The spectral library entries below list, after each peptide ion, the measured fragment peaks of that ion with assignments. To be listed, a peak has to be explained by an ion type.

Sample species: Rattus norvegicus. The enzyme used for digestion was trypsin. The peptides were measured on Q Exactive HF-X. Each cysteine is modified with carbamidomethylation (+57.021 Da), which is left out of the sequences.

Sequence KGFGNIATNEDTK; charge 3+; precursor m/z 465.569
778.360 = 20.6 <y7>
760.347 = 20.9 <y7-H2O>
707.320 = 72.6 <y6>
617.341 = 67.0 <b6>
606.274 = 26.2 <y5>
600.313 = 15.8 <b6-NH3>
589.345 = 24.9 <a6>
504.257 = 76.6 <b5>
492.231 = 15.7 <y4>
487.230 = 86.4 <b5-NH3>
460.167 = 10.6 <int(TNED)>
390.214 = 12.2 <b4>
363.187 = 19.0 <y3>
248.161 = 100.0 <y2>
230.150 = 19.9 <y2-H2O>
147.113 = 44.3 <y1>
130.086 = 16.4 <y1-NH3>
129.102 = 98.0 <y1-H2O>
120.081 = 27.7 <imm(F)>
102.055 = 10.3 <imm(E)>
Confidence in the match: 99%

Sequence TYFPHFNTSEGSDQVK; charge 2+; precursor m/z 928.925
1445.660 = 26.0 <y13>
1348.595 = 10.1 <y12>
1211.546 = 36.2 <y11>
1064.482 = 31.0 <y10>
950.447 = 12.5 <y9>
723.836 = 23.8 <y13++ isotope>
723.334 = 23.4 <y13++>
674.811 = 26.2 <y12++>
646.296 = 8.3 <b5>
633.319 = 14.7 <y6>
412.187 = 18.6 <b3>
382.187 = 18.7 <int(FPH)>
374.240 = 13.7 <y3>
357.213 = 16.0 <y3-NH3>
356.230 = 11.9 <y3-H2O>
265.119 = 99.1 <b2>
246.181 = 26.8 <y2>
237.124 = 100.0 <a2>
235.119 = 91.7 <int(PH)>
228.171 = 11.8 <y2-H2O>
207.125 = 25.8 <int(PH-CO)>
147.113 = 36.7 <y1>
130.086 = 14.0 <y1-NH3>
129.102 = 16.3 <y1-H2O>
Confidence in the match: 99%

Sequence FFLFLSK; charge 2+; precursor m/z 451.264
754.445 = 3.3 <y6>
607.380 = 9.6 <y5>
494.295 = 7.6 <y4>
408.228 = 4.6 <b3>
374.242 = 2.0 <int(LFL)>
348.191 = 2.2 <int(FLS)>
347.229 = 8.9 <y3>
295.143 = 5.9 <b2>
267.149 = 25.4 <a2>
261.159 = 10.3 <int(FL)>
234.145 = 16.1 <y2>
233.164 = 8.5 <int(FL-CO)>
216.134 = 4.7 <y2-H2O>
147.113 = 5.3 <y1>
130.086 = 2.0 <y1-NH3>
129.102 = 3.5 <y1-H2O>
120.081 = 100.0 <imm(F)>
86.097 = 4.2 <imm(L/I)>
84.081 = 3.8 <imm(K-NH3)>
Confidence in the match: 99%